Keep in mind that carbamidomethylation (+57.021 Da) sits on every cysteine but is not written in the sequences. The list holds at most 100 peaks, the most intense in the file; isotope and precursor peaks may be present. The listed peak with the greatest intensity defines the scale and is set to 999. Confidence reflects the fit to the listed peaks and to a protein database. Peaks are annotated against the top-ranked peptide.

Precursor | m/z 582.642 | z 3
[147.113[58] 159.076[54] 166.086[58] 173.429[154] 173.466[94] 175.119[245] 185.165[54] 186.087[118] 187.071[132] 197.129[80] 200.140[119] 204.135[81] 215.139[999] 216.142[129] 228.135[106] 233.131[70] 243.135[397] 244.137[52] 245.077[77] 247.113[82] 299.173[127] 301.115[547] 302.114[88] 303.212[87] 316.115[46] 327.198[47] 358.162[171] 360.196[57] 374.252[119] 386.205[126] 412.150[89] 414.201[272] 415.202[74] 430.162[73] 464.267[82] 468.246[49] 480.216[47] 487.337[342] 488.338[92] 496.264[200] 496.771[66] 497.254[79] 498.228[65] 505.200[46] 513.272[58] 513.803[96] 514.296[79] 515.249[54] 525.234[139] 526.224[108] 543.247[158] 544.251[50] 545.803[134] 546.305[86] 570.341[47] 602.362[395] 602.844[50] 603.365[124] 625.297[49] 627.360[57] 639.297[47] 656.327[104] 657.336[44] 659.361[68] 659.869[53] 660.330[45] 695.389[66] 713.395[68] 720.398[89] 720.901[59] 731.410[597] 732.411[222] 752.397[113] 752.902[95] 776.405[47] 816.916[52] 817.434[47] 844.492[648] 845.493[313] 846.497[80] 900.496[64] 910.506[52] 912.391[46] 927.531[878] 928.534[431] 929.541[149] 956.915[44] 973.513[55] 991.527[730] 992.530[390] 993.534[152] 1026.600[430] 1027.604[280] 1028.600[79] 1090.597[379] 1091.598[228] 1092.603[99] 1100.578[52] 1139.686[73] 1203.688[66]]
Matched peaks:
- y1+ +R, 175.12
- y2+ +K, 303.21
- y3+ +A, 374.25
- y4+ +L, 487.34
- y5+ +D, 602.36
- y6+ +E, 731.41
- y7+ +I, 844.49
- y8+ +M[Oxidation], 991.53
- y8++, 496.26
- y9+ +V, 1090.60
- y9++, 545.80
- y10+ +L, 1203.69
- y11++ +N, 659.36
- y13++ +DA, 752.40
- y14++ +E, 816.92
- b2+ +LE, 243.14
- b3+ +D, 358.16
- b5+ +AN, 543.25
- b6+ +L, 656.33
- y6-H2O+, 713.40
- y8-CH4SO+, 927.53
- y8-H2O+, 973.51
- y8-CH4SO++, 464.27
- y9-CH4SO+, 1026.60
- y9-CH4SO++, 513.80
- y10-CH4SO+, 1139.69
- y13-CH4SO++, 720.40
- b5-H2O+, 525.23
- b6-NH3+, 639.30
- a2+, 215.14
- a5+, 515.25
- internal DA-CO, 159.08
- internal AN, 186.09
- internal DA, 187.07
- internal AK, 200.14
- internal NL, 228.14
- internal ED, 245.08
- internal VM[Oxidation], 247.11
- internal ANL, 299.17
- internal DAN, 301.12
- internal EDA, 316.12
- internal LVM[Oxidation], 360.20
- internal DANL, 414.20
- internal M[Oxidation]IED, 505.20
- a2+ iso1, 216.14
- b2+ iso1, 244.14
- internal DANL iso1, 415.20
- y4+ iso1, 488.34
- b5+ iso1, 544.25
- y9++ iso1, 546.31
- y5+ iso1, 603.37
- b6+ iso1, 657.34
- y11++ iso1, 659.87
- y13-CH4SO++ iso1, 720.90
- y6+ iso1, 732.41
- y13++ iso1, 752.90
- y7+ iso1, 845.49
- y7+ iso2, 846.50
- y8-CH4SO+ iso1, 928.53
- y8-CH4SO+ iso2, 929.54
- y8+ iso1, 992.53
- y8+ iso2, 993.53
- y9-CH4SO+ iso1, 1027.60
- y9-CH4SO+ iso2, 1028.60
- y9+ iso1, 1091.60
- y9+ iso2, 1092.60
First choice: LEDANLVM[Oxidation]IEDLAKR
P(correct): 99%
Modified residues: oxidation on M8 | Matched intensity: 85% | Order taken from the database: none

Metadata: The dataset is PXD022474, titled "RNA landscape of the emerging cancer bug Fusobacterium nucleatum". Origin (species): Fusobacterium nucleatum subsp. nucleatum ATCC 23726. Conditions of this sample: strain: ATCC 23726. For digestion, trypsin was used. For these measurements the instrument was Orbitrap Fusion and fragmentation was done by HCD.